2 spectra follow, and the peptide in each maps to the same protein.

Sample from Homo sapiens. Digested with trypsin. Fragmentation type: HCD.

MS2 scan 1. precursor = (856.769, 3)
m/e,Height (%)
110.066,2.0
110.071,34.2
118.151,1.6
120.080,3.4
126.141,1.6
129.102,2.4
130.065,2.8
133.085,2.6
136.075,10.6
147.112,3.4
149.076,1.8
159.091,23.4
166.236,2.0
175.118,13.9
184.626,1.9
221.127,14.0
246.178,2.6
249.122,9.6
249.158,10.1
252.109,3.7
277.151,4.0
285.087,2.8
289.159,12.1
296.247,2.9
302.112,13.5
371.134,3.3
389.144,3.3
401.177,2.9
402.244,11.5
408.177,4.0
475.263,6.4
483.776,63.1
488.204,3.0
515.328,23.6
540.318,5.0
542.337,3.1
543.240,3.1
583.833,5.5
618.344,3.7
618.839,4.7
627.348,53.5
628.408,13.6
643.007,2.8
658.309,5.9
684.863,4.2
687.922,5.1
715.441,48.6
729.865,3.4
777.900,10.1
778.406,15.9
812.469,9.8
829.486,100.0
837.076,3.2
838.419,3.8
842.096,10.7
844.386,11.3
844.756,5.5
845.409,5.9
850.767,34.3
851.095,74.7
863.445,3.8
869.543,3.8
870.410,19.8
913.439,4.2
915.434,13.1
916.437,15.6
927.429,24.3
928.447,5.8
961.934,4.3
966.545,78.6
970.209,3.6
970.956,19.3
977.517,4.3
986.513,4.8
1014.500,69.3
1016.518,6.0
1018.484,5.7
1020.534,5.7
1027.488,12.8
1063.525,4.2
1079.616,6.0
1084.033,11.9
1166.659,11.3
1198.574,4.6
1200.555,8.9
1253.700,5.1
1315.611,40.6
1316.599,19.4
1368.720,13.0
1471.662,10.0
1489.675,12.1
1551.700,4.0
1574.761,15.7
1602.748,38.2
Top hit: TFYRFEAVWDSSLHNSLLLNR
Assignment confidence: 0.99
Assignments:
110.071: H immonium
120.080: F immonium
136.075: Y immonium
159.091: W immonium
175.118: y(1)
221.127: a(2)
249.122: b(2)
252.109: internal HN
289.159: y(2)
302.112: internal WD
371.134: internal WDS-H2O
389.144: internal WDS
401.177: internal VWD
402.244: y(3)
475.263: y(8)-NH3 2+
483.776: y(8) 2+
515.328: y(4)
540.318: y(9) 2+
583.833: y(10) 2+
618.344: y(11)-H2O 2+
618.839: y(11)-NH3 2+
627.348: y(11) 2+
628.408: y(5)
658.309: b(10) 2+
684.863: y(12) 2+
715.441: y(6)
777.900: y(13) 2+
778.406: y(13) 2+ isotope
812.469: y(7)-NH3
829.486: y(7)
844.386: b(6)
850.767: parent-H2O 3+
851.095: parent-NH3 3+
870.410: b(14) 2+
915.434: b(7)
927.429: b(15) 2+
961.934: b(16)-H2O 2+
966.545: y(8)
970.956: b(16) 2+
1014.500: b(8)
1018.484: b(17)-H2O 2+
1027.488: b(17) 2+
1079.616: y(9)
1084.033: b(18) 2+
1166.659: y(10)
1253.700: y(11)
1315.611: b(10)
1368.720: y(12)
1471.662: b(12)-H2O
1489.675: b(12)
1574.761: a(13)
1602.748: b(13)

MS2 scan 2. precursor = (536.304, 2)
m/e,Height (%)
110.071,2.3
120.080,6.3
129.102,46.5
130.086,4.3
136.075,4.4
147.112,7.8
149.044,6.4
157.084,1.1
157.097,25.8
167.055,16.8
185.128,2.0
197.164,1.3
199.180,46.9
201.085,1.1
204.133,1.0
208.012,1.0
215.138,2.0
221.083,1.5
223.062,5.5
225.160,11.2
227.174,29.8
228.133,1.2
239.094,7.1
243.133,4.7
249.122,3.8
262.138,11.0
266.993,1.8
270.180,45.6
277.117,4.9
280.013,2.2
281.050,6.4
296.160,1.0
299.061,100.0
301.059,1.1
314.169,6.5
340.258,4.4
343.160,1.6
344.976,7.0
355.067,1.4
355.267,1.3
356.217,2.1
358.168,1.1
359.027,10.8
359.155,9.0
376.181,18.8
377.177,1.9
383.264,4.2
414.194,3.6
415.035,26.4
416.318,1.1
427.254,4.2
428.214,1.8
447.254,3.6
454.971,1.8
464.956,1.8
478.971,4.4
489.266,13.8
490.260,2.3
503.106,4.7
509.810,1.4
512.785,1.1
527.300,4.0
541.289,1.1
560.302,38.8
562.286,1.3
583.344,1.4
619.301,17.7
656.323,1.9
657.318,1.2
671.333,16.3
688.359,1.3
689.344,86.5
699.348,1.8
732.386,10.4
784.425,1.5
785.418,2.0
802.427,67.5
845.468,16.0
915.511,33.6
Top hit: GVLLQ[+0.9840]ALNDK
Assignment confidence: 0.99
Assignments:
129.102: a(2)
130.086: y(1)-NH3
147.112: y(1)
157.097: b(2)
185.128: internal AL
199.180: internal LL-CO
201.085: internal Q[+0.9840]A
215.138: internal LQ[+0.9840]-CO
227.174: internal LL
228.133: internal LN
243.133: internal LQ[+0.9840]
262.138: y(2)
270.180: b(3)
314.169: internal LQ[+0.9840]A
343.160: internal LND
355.267: a(4)
356.217: internal LLQ[+0.9840]
358.168: y(3)-H2O
359.155: y(3)-NH3
376.181: y(3)
383.264: b(4)
414.194: internal ALND
427.254: internal LLQ[+0.9840]A
428.214: internal Q[+0.9840]ALN
489.266: y(4)
527.300: parent-H2O 2+
560.302: y(5)
583.344: b(6)
671.333: y(6)-H2O
689.344: y(6)
802.427: y(7)
915.511: y(8)

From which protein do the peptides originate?
Kinesin-like protein KIF1B (KIF1B, O60333).